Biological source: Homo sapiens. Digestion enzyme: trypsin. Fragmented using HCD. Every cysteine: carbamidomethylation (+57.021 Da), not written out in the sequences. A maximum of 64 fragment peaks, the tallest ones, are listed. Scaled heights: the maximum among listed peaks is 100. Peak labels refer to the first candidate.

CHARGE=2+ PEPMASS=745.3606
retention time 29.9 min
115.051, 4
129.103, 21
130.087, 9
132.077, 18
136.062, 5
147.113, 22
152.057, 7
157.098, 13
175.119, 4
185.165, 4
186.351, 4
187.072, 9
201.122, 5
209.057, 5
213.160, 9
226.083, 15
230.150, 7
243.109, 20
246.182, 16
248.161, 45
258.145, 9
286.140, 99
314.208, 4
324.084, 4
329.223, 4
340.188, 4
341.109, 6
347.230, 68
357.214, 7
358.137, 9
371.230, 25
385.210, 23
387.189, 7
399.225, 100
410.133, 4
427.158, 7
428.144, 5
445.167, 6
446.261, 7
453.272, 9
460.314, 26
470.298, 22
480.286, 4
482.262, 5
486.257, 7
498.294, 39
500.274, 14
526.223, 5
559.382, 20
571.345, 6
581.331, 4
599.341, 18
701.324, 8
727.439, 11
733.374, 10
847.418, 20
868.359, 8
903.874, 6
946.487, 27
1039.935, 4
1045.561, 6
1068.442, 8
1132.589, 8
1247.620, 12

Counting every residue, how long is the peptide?
14 residues in total.

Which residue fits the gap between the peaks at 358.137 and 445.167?
For a gap of 87.030, the match is serine (S), with residue mass 87.032.

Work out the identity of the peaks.
- 147.11: y1 +K
- 246.18: y2 +V
- 446.26: y4 +AE
- 733.37: y7 +GTE
- 847.42: y8 +N
- 946.49: y9 +V
- 1045.56: y10 +V
- 1132.59: y11 +S
- 1247.62: y12 +D
- 243.11: b2 +NQ
- 358.14: b3 +D
- 445.17: b4 +S
- 129.10: y1-H2O
- 130.09: y1-NH3
- 357.21: y3-H2O
- 226.08: b2-NH3
- 341.11: b3-NH3
- 427.16: b4-H2O
- 428.14: b4-NH3
- 526.22: b5-H2O

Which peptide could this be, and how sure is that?
NQDSVVNGTEAEVK - 0.99